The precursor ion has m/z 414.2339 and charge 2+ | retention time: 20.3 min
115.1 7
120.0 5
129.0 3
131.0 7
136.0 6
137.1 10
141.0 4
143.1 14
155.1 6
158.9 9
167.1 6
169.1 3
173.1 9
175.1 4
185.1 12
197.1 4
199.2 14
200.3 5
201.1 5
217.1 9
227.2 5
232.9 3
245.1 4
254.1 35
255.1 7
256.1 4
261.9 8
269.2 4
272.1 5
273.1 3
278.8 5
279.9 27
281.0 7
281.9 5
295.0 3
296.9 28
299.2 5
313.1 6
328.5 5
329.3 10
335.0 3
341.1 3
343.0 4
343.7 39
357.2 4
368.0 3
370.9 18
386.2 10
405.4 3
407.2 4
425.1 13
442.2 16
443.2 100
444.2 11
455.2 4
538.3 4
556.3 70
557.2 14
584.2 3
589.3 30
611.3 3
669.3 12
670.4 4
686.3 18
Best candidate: ASINLGSR(+10) 99%
Elemental formula: C27[13C]6H60N8[15N]4O12
Precursor error: -0.5 ppm
Share of listed intensity explained: 31%
Bonds covered: 5 of 7
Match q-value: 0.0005
Species: Saccharomyces cerevisiae
Neutral mass: 826.453 Da
Fragment ions: {"131.0": "a2", "141.0": "b2-H2O", "158.9": "b2", "167.1": "y1-H2O", "185.1": "y1", "254.1": "b3-H2O", "329.3": "y3", "386.2": "b4", "425.1": "y4-NH3", "442.2": "y4", "556.3": "y5", "557.2": "y5 M+1", "669.3": "y6", "670.4": "y6 M+1"}

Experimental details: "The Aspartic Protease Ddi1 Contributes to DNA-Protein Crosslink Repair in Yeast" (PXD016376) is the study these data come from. Organism: Saccharomyces cerevisiae. Recorded for this sample: material: chromatin fraction. The enzyme used for digestion was trypsin. The instrument in this experiment was Orbitrap Fusion; ions were fragmented by HCD. MS2 resolution: low (0.5 m/z tolerance).